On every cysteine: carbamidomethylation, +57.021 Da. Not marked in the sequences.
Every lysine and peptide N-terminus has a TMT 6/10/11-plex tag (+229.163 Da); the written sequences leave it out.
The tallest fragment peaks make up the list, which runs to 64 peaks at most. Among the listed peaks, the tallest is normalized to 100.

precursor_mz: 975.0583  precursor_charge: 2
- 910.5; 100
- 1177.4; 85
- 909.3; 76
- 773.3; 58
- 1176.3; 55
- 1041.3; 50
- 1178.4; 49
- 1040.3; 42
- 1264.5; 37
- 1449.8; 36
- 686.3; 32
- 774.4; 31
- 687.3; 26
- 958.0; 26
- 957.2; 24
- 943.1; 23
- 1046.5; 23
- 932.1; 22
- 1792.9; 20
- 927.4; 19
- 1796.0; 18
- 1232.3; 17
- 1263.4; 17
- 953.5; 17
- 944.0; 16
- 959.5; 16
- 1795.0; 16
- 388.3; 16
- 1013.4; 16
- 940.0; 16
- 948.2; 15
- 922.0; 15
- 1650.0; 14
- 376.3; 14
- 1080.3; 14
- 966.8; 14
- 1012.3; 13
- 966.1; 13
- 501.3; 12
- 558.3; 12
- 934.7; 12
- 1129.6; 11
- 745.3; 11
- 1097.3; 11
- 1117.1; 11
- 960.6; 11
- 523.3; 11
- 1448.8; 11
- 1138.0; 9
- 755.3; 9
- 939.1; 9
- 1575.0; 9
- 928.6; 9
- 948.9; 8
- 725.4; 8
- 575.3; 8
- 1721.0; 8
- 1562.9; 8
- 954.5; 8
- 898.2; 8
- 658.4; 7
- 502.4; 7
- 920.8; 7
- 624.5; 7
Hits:
  ASIGQSPGLPSTTFK (confidence 99%)
PTMs: only the fixed ones
Formula: C82[13C]8H147N19[15N]2O26
Precursor mass error: -0.8 ppm
Matched intensity: 35%
From protein: Regulation of nuclear pre-mRNA domain-containing protein 2 (RPRD2, Q5VT52)
Protein's organism: Homo sapiens
Order taken from the database: A1-S2, P7-G8, P10-S11
Fragment matches: 376.3 [y1], 388.3 [b2], 501.3 [b3], 523.3 [y2], 558.3 [b4], 624.5 [y3], 658.4 [a5], 686.3 [b5], 725.4 [y4], 745.3 [a6], 755.3 [b6-H2O], 773.3 [b6], 774.4 [b6 isotope], 909.3 [y6], 927.4 [b8], 928.6 [b8 isotope], 966.1 [prec-H2O++], 1040.3 [b9], 1176.3 [y9], 1263.4 [y10], 1448.8 [y12]

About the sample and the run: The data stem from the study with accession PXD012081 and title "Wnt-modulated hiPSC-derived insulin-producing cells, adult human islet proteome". The sample material stems from Homo sapiens. Conditions of this sample: run type: fraction series; material: hiPSC-derived pancreatic endocrine cells and adult pancreatic islets (mixed in TMT pool); extract: basic pH reversed-phase peptide fraction. Digested with trypsin. Instrument: Orbitrap Fusion (fragmentation by CID). Fragment m/z values are accurate only to about 0.5.